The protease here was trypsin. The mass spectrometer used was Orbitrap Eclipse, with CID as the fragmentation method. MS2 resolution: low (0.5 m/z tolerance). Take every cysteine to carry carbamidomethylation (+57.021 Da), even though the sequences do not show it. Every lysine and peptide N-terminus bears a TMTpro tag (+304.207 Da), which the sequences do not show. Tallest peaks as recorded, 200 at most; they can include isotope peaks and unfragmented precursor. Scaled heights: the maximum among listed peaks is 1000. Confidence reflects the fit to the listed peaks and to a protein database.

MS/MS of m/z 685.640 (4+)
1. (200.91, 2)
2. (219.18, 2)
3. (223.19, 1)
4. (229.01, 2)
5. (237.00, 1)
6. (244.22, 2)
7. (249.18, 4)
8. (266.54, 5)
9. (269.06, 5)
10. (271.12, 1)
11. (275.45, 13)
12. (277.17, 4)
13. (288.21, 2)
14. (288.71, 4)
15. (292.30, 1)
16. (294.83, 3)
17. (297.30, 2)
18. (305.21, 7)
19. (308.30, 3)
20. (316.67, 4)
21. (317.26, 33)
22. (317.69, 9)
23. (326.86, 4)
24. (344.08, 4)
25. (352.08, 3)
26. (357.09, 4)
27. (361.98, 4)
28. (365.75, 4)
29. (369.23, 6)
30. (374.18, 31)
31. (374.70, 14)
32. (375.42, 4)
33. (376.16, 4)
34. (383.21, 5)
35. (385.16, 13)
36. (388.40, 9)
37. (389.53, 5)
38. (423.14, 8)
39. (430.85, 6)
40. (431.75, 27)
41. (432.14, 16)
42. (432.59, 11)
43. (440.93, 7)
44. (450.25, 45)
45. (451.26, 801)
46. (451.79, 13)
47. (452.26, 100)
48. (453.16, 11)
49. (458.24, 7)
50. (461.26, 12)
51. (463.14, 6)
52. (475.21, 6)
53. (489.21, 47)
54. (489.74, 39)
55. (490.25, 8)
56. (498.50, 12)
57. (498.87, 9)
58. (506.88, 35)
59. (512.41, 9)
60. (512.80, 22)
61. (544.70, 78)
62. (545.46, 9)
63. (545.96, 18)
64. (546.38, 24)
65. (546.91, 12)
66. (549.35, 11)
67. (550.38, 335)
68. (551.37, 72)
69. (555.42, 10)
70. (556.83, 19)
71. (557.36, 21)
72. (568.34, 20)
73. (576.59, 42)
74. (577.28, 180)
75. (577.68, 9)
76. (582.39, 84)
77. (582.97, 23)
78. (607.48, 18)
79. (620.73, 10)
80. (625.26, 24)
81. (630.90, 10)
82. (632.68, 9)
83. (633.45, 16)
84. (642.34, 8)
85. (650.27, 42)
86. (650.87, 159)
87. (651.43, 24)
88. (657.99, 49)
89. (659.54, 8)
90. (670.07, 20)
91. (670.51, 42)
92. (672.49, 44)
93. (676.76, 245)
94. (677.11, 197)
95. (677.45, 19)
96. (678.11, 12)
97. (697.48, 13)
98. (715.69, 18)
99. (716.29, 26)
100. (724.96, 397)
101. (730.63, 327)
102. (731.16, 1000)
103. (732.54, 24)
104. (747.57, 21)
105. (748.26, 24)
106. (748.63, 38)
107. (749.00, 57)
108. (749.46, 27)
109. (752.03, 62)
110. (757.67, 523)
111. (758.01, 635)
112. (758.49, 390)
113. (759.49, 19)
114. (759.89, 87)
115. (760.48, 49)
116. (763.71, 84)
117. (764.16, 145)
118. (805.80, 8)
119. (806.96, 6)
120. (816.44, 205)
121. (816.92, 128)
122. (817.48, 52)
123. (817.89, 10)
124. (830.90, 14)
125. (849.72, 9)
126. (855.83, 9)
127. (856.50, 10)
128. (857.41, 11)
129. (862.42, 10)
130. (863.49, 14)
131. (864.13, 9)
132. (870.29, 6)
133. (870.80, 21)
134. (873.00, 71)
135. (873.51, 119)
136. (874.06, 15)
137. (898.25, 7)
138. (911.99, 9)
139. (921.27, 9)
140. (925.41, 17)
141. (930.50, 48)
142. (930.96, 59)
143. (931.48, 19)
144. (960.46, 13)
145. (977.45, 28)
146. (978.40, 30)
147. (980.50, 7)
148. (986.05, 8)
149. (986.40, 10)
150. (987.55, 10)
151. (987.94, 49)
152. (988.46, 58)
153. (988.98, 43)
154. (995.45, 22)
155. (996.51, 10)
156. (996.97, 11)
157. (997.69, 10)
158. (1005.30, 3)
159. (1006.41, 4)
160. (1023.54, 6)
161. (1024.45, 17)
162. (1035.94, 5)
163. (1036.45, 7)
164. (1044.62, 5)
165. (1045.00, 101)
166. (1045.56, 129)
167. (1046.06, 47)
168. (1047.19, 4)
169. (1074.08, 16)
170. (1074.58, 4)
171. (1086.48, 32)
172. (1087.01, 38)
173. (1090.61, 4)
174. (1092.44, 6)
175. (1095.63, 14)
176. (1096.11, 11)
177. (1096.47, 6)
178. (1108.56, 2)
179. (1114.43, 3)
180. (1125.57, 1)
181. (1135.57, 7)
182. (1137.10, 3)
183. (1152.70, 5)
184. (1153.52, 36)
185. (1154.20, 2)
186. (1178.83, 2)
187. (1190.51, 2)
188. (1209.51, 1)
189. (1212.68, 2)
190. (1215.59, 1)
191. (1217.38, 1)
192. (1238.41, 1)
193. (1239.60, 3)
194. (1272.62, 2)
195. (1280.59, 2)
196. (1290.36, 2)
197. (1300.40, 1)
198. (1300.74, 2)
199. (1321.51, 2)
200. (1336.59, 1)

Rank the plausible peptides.
KYPDTTFGIIDDNTVK
Posterior probability: 99%

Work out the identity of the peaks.
451.26 → y1
550.38 → y2
816.44 → b9(2+)
764.16 → y11(2+)
1045.00 → b13(2+)
759.89 → b8(2+)
551.37 → y2 13C
873.00 → b10(2+)
657.99 → b6(2+)
987.94 → b12(2+)
930.50 → b11(2+)
977.45 → y6-H2O
995.45 → y6
996.51 → y6 13C

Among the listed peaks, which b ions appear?
b6, b8, b9, b10, b11, b12 and b13.

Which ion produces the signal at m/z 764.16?
The peak at m/z 764.16 comes from y11(2+), that is, the last 11 residues (TFGIIDDNTVK), charge 2+.

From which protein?
Nucleoside ABC transporter, periplasmic nucleoside-binding protein (KY5_5017, A0A291QF21), residues 131 to 146.

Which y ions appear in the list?
y1, y2, y6 and y11.